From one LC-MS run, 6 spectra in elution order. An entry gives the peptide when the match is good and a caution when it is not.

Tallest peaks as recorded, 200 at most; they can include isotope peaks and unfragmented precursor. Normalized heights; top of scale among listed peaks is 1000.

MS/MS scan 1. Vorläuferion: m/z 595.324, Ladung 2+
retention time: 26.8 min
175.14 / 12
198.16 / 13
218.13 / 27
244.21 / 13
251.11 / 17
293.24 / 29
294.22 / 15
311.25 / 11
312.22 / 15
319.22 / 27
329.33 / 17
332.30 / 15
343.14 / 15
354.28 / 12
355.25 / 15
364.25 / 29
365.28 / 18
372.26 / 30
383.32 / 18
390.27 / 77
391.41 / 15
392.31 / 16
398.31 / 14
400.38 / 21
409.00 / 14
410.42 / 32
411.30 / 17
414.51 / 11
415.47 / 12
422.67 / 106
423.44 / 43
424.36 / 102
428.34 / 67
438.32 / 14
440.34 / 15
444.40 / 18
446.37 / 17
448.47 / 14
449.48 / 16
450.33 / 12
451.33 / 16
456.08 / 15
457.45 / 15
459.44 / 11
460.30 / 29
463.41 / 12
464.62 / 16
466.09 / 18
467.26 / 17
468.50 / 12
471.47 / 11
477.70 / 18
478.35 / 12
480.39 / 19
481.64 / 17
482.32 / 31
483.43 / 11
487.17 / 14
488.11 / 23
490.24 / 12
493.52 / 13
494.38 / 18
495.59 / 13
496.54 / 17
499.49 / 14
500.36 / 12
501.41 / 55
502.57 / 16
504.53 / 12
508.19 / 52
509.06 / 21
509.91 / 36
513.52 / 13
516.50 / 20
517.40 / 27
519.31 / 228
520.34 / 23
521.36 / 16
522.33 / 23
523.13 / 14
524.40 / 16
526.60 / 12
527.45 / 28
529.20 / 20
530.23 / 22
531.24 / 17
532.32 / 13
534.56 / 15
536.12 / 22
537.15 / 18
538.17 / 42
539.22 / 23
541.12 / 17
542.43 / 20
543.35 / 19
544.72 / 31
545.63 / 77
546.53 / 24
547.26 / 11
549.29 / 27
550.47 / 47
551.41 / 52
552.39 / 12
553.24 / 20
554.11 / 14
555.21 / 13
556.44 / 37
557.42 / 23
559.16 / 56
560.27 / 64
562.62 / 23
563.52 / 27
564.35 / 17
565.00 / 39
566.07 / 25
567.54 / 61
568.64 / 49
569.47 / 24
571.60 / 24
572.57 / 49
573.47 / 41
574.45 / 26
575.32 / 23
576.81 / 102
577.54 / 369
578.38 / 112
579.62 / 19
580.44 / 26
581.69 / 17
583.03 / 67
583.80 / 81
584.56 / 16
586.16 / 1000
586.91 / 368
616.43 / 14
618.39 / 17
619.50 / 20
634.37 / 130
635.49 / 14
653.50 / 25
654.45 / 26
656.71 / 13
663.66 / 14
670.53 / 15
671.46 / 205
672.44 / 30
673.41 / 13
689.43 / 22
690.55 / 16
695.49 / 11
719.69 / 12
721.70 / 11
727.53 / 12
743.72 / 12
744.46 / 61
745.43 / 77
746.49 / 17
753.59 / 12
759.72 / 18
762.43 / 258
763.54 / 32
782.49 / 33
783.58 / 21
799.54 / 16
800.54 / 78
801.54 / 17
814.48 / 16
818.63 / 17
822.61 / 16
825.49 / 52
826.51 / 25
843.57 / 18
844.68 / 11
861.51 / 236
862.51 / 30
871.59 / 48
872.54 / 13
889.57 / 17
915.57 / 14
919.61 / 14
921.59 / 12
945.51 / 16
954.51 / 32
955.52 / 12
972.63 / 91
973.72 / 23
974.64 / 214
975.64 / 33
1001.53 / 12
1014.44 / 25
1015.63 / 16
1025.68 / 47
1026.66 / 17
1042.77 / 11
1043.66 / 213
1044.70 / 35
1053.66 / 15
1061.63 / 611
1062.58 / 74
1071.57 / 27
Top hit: KSLVQDEATAK
Reliability: very strong, 99%
Lower-ranked matches: none in contention
Mods: none | Order not shown by the fragments: none
Assigned peaks: y2 218.13 | y3 319.22 | y4 390.27 | y5 519.31 | y6 634.37 | y7 762.43 | y8 861.51 | y9 974.64 | y10 1061.63 | b4 428.34 | b5 556.44 | b6 671.46 | b7 800.54 | b8 871.59 | b9 972.63 | b10 1043.66 | y4-H2O 372.26 | y5-H2O 501.41 | y7-H2O 744.46 | y7-NH3 745.43 | b4-H2O 410.42 | b6-H2O 653.50 | b6-NH3 654.45 | b7-H2O 782.49 | b9-H2O 954.51 | b10-H2O 1025.68 | a4 400.38 | parent-H2O^2 586.16 | y4 M+1 391.41 | y5-H2O M+1 502.57 | y5 M+1 520.34 | y6 M+1 635.49 | b6 M+1 672.44 | y7-NH3 M+1 746.49 | y7 M+1 763.54 | b7-H2O M+1 783.58 | b7 M+1 801.54 | y8 M+1 862.51 | b8 M+1 872.54 | b9 M+1 973.72 | y9 M+1 975.64 | b10-H2O M+1 1026.66 | b10 M+1 1044.70 | y10 M+1 1062.58

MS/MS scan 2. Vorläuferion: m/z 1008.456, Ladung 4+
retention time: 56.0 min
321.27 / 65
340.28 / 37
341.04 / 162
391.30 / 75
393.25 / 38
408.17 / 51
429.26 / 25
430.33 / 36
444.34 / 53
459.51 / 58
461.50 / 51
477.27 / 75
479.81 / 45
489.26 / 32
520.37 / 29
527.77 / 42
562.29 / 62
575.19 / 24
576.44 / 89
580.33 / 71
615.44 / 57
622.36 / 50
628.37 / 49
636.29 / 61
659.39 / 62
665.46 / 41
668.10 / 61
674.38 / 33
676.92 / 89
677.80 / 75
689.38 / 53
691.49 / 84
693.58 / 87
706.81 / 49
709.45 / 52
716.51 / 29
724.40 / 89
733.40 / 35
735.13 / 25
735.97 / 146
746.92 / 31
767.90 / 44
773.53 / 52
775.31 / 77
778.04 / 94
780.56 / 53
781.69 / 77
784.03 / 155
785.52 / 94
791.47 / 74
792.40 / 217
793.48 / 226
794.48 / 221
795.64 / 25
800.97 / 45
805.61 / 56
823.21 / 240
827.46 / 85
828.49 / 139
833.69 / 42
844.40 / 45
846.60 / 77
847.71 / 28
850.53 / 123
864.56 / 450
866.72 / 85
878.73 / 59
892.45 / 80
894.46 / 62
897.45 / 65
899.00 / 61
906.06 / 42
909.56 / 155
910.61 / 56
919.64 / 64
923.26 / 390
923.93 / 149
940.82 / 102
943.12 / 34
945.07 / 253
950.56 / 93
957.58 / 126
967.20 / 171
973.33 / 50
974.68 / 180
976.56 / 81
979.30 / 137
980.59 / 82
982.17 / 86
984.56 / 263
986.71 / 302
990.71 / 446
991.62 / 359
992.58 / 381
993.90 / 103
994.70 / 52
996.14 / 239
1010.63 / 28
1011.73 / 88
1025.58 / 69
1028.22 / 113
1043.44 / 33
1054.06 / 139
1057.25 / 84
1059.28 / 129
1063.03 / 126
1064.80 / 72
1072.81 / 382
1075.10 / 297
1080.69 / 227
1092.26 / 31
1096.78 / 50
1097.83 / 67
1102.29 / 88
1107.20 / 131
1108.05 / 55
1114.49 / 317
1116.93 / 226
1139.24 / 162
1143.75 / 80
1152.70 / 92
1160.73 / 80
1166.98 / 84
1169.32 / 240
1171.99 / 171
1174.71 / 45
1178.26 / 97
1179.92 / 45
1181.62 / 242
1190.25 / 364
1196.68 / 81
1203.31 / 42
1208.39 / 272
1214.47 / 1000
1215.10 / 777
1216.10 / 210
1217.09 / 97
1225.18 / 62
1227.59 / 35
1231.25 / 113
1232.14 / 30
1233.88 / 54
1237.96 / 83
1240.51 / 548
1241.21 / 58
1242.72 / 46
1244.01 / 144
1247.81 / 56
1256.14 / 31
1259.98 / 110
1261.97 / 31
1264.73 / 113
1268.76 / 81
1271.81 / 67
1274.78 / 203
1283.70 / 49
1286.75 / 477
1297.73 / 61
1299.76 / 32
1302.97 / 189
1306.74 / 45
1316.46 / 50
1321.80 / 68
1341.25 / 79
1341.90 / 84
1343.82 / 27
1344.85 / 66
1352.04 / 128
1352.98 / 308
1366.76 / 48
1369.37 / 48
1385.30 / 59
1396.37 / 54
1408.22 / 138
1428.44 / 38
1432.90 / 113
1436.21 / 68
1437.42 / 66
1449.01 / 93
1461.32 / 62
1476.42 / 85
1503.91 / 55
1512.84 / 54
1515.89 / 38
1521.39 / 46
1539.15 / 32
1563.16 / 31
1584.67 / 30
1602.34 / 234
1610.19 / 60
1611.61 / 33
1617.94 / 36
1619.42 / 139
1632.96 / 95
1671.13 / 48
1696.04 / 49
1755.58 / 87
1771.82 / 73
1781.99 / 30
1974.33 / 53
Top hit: KSGSTGFGTSVNTSSNATSKDESFTSNSSNAQATDSVSER
Reliability: strong, 90%
Lower-ranked matches: none in contention
Mods: none | Order not shown by the fragments: K1-F7, G8-N16, T18-K20, D21-E22, S23-T25, S26-S28, S29-A31, T34-V37, S38-R40
Assigned peaks: y3 391.30 | y7 793.48 | y8 864.56 | y9 992.58 | y12 1264.73 | b7 665.46 | b16 1512.84 | b17^2 792.40 | b20^2 950.56 | b22^2 1072.81 | b25^2 1240.51 | b28^3 923.26 | b37^3 1214.47 | y6-H2O 674.38 | b23-H2O^2 1107.20 | b25-H2O^2 1231.25 | b26-H2O^2 1274.78 | a13 1196.68 | y16^2 or b25^3 827.46

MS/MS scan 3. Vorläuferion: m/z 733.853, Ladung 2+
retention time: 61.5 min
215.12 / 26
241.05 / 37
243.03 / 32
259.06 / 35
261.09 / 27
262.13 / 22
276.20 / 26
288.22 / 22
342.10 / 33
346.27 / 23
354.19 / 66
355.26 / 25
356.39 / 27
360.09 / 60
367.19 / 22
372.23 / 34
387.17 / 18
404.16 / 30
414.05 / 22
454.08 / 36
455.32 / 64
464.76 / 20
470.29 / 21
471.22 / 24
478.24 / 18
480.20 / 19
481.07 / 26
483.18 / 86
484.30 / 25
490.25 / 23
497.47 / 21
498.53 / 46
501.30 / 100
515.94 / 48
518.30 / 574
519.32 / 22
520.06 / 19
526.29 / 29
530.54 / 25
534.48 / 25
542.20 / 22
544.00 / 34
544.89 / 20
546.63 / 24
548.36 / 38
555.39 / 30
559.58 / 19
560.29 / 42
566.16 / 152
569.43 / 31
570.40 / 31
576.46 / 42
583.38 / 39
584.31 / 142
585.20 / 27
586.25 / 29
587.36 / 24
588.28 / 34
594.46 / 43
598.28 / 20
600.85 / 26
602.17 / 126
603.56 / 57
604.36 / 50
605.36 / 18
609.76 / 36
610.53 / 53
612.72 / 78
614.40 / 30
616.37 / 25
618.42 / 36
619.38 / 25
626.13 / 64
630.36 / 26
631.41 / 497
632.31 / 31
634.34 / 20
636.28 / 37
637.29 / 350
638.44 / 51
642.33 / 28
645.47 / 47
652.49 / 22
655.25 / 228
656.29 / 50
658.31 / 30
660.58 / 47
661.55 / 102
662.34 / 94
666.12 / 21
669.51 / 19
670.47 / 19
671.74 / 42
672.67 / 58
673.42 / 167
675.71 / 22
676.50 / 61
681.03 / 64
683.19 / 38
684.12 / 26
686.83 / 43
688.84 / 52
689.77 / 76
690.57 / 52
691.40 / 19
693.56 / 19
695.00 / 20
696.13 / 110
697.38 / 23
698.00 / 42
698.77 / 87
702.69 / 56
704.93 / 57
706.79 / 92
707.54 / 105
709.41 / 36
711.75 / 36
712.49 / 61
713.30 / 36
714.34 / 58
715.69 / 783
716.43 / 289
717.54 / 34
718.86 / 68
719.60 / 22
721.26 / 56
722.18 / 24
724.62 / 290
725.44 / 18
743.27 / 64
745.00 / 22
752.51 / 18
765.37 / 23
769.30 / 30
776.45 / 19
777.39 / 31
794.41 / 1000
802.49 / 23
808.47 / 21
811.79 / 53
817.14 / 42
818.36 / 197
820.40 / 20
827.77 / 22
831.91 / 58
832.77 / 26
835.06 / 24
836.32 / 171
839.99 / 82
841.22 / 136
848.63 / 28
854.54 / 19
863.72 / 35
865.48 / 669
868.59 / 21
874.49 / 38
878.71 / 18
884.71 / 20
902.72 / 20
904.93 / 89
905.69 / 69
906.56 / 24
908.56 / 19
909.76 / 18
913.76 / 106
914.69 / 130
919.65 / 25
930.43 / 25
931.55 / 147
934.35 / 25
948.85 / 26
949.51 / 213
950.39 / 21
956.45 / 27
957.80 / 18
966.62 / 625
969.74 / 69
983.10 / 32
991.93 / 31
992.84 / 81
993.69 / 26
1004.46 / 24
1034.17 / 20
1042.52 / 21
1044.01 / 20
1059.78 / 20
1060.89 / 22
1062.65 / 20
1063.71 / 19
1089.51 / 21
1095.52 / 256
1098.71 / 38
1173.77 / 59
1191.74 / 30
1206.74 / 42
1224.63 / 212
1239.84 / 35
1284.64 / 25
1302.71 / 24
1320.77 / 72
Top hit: EIEETAYINQEK
Reliability: very strong, 99%
Lower-ranked matches: none in contention
Mods: none | Order not shown by the fragments: E1-I2, E11-K12
Assigned peaks: y2 276.20 | y3 404.16 | y4 518.30 | y5 631.41 | y6 794.41 | y7 865.48 | y8 966.62 | y9 1095.52 | y10 1224.63 | b3 372.23 | b4 501.30 | b5 602.17 | b6 673.42 | b7 836.32 | b8 949.51 | y5-NH3 614.40 | b3-H2O 354.19 | b4-H2O 483.18 | b5-H2O 584.31 | b6-H2O 655.25 | b7-H2O 818.36 | b8-H2O 931.55 | b4-H2O M+1 484.30 | y4 M+1 519.32 | b5-H2O M+1 585.20 | y5 M+1 632.31 | b6-H2O M+1 656.29 | b8 M+1 950.39

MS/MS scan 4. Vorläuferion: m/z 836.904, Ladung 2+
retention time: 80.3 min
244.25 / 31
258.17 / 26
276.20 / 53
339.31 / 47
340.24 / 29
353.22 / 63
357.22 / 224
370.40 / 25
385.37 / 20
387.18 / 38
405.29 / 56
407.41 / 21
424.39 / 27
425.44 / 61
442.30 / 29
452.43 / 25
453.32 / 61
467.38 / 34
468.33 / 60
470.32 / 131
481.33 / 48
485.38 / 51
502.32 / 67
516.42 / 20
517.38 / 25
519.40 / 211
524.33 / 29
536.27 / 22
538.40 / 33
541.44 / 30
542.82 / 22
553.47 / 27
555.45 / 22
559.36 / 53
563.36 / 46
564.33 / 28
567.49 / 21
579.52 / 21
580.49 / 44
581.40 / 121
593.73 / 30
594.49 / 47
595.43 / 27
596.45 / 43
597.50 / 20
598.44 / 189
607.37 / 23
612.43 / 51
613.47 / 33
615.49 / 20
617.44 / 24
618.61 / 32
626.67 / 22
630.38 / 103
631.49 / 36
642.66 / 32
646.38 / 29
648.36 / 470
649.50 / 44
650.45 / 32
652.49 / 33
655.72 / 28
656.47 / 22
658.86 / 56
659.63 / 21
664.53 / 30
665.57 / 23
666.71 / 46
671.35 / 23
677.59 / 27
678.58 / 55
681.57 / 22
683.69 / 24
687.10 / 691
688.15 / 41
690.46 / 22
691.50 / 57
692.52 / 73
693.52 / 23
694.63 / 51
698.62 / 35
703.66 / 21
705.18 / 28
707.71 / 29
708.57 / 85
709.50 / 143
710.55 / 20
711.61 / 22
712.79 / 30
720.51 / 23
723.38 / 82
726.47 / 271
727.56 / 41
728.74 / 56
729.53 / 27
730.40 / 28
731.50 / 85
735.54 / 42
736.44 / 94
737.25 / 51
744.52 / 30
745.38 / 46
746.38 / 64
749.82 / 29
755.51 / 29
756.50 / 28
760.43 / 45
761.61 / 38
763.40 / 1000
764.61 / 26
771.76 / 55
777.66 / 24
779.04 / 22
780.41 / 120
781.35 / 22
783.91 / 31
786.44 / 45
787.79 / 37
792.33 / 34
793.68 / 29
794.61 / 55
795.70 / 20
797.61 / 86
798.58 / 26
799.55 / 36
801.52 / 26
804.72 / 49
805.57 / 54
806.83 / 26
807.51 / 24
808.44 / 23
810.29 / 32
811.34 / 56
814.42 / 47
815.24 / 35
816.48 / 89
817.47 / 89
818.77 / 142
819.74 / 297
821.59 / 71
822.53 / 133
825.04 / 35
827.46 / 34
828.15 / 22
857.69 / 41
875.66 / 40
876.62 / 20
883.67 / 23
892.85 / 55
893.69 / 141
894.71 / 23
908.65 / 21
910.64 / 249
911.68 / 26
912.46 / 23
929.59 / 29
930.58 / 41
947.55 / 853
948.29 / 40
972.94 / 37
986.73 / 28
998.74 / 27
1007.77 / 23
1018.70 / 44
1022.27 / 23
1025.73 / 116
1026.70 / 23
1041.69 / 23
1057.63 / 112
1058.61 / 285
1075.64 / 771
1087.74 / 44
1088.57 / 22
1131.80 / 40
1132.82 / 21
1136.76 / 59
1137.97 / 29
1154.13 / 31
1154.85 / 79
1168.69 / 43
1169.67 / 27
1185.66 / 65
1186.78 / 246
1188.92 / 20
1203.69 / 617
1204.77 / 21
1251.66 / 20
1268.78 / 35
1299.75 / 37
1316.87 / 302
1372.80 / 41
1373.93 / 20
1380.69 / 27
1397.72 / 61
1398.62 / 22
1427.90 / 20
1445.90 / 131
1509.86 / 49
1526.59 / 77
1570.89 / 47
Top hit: INELQQLADENEEK
Reliability: very strong, 99%
Lower-ranked matches: none in contention
Mods: none | Order not shown by the fragments: L7-A8, E13-K14
Assigned peaks: y2 276.20 | y3 405.29 | y4 519.40 | y5 648.36 | y6 763.40 | y8 947.55 | y9 1075.64 | y10 1203.69 | y11 1316.87 | y12 1445.90 | y12^2 723.38 | y13^2 780.41 | b3 357.22 | b4 470.32 | b5 598.44 | b6 726.47 | b8 910.64 | b9 1025.73 | b11 1268.78 | b12 1397.72 | y4-NH3 502.32 | y5-H2O 630.38 | y6-H2O 745.38 | y6-NH3 746.38 | y7-H2O 816.48 | y7-NH3 817.47 | y8-H2O 929.59 | y9-H2O 1057.63 | y9-NH3 1058.61 | y10-H2O 1185.66 | y11-NH3 1299.75 | y12-H2O 1427.90 | b3-H2O 339.31 | b4-H2O 452.43 | b4-NH3 453.32 | b5-H2O 580.49 | b5-NH3 581.40 | b6-H2O 708.57 | b6-NH3 709.50 | b7-H2O 821.59 | b7-NH3 822.53 | b8-NH3 893.69 | b11-NH3 1251.66 | y5-H2O M+1 631.49 | y5 M+1 649.50 | b6-NH3 M+1 710.55 | b6 M+1 727.56 | b8-NH3 M+1 894.71 | b8 M+1 911.68 | b9 M+1 1026.70 | y10 M+1 1204.77 | b12 M+1 1398.62

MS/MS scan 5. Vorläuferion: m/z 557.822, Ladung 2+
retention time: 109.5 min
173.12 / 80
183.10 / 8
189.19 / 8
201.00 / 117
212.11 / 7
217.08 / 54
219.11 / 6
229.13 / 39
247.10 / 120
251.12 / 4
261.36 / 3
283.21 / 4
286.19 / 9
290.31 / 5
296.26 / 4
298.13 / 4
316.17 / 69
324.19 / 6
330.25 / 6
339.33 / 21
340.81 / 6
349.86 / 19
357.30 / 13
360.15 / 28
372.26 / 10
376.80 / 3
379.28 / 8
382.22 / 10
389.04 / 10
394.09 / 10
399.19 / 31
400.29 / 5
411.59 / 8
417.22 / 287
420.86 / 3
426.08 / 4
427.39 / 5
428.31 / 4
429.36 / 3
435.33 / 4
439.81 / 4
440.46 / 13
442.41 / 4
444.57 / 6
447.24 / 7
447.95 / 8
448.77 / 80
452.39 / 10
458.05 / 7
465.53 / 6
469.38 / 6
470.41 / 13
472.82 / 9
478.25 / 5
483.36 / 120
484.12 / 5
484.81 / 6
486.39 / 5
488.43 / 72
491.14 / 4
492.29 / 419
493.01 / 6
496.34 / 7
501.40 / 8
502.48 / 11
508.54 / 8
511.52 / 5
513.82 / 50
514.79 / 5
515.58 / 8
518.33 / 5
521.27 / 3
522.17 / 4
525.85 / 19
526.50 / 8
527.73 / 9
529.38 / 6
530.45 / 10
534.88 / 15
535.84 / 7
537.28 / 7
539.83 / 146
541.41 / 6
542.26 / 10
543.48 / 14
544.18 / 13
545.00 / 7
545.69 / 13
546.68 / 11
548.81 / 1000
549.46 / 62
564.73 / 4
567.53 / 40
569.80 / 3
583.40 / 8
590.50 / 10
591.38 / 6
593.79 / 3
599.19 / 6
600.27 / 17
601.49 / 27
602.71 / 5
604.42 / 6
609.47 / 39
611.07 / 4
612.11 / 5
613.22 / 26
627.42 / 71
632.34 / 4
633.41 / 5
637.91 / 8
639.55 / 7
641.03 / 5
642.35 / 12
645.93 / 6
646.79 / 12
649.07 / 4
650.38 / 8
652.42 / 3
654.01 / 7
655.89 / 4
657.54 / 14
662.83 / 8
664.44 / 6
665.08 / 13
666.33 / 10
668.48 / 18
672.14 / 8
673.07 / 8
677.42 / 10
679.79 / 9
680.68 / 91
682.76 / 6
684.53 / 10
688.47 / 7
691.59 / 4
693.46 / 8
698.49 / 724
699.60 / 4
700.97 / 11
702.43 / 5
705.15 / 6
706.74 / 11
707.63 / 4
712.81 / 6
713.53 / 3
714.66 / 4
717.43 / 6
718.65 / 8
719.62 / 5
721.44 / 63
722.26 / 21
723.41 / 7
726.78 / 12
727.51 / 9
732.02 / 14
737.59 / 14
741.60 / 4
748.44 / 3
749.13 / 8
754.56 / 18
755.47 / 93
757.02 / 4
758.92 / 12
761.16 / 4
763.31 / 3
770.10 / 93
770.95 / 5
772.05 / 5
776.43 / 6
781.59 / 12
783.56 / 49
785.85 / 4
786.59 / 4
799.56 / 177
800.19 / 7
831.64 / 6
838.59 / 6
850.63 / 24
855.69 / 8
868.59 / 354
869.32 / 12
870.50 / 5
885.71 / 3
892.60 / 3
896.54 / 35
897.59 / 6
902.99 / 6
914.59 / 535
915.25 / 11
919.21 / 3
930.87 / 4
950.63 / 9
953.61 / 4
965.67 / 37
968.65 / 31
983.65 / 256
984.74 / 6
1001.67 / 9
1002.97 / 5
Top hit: SLDTPIKIDL
Reliability: very strong, 99%
Lower-ranked matches: none in contention
Mods: none | Order not shown by the fragments: S1-L2
Assigned peaks: y2 247.10 | y3 360.15 | y4 488.43 | y5 601.49 | y6 698.49 | y7 799.56 | y8 914.59 | b2 201.00 | b3 316.17 | b4 417.22 | b6 627.42 | b7 755.47 | b8 868.59 | b9 983.65 | b9^2 492.29 | y2-H2O 229.13 | y8-H2O 896.54 | y8-H2O^2 448.77 | b4-H2O 399.19 | b6-H2O 609.47 | b8-H2O 850.63 | b9-H2O 965.67 | b9-H2O^2 483.36 | a2 173.12 | parent-H2O^2 548.81 | b4-H2O M+1 400.29 | y6 M+1 699.60 | y8-H2O M+1 897.59 | b9 M+1 984.74

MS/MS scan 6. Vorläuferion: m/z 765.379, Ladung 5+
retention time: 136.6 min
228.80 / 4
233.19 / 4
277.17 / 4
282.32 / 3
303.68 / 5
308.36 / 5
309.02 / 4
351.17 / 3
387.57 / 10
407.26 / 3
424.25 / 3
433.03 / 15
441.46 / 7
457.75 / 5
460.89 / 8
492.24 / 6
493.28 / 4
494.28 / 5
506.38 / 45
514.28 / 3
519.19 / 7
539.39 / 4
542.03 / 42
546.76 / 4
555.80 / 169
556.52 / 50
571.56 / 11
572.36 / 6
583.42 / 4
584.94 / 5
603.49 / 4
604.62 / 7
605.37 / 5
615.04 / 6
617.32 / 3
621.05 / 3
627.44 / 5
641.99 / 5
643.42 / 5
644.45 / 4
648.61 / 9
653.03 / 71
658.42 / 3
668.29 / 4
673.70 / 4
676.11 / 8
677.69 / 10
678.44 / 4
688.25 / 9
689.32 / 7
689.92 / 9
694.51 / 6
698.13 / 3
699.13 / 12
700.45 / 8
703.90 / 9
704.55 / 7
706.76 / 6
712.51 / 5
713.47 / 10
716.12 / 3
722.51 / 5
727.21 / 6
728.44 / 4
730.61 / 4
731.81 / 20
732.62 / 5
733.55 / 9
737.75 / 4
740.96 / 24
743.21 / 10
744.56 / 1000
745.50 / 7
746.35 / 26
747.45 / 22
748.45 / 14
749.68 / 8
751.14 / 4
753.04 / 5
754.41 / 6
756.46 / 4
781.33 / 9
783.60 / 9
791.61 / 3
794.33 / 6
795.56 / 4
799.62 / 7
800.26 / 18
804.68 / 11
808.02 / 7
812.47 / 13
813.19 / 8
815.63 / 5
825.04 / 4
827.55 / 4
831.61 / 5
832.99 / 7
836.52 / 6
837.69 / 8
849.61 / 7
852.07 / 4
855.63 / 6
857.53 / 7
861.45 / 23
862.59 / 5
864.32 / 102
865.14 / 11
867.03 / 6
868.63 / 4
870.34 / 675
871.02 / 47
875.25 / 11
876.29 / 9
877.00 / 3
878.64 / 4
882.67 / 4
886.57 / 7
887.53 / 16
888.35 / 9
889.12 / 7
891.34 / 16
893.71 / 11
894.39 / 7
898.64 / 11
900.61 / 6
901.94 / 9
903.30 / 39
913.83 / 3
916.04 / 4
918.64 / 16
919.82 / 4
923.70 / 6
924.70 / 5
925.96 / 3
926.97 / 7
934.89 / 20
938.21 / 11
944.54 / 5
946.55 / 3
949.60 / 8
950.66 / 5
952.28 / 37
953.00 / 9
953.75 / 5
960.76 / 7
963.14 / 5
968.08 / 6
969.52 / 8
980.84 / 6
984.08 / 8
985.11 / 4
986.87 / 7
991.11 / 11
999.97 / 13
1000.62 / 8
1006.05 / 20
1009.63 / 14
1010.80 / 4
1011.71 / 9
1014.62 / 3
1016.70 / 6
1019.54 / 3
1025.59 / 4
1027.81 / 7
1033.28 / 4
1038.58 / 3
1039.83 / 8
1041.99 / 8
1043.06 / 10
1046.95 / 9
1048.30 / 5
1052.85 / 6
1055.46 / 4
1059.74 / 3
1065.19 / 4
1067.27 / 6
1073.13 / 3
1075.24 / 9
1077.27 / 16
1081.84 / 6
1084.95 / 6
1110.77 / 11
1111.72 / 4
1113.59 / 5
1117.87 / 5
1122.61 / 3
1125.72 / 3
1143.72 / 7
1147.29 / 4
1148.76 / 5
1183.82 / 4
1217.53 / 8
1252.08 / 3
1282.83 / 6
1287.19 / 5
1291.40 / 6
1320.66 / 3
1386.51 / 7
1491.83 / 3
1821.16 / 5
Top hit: SYLIEQNYPFIIEIVPSESDMMIVYDARDMIK
Reliability: weak, 60%
Lower-ranked matches: something else, weak, 40%
Assigned peaks: y9^2 555.80

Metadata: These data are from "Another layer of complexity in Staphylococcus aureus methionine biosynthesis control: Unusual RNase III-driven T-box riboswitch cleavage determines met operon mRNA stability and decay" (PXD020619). The sample is from Staphylococcus aureus subsp. aureus str. Newman. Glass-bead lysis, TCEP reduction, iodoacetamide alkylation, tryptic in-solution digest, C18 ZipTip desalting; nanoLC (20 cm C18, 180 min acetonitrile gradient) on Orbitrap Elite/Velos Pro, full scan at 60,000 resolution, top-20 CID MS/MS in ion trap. Proteolytic enzyme: trypsin. Fragment ions were generated by CID. Fragments were measured at unit resolution, so match them within 0.5 m/z.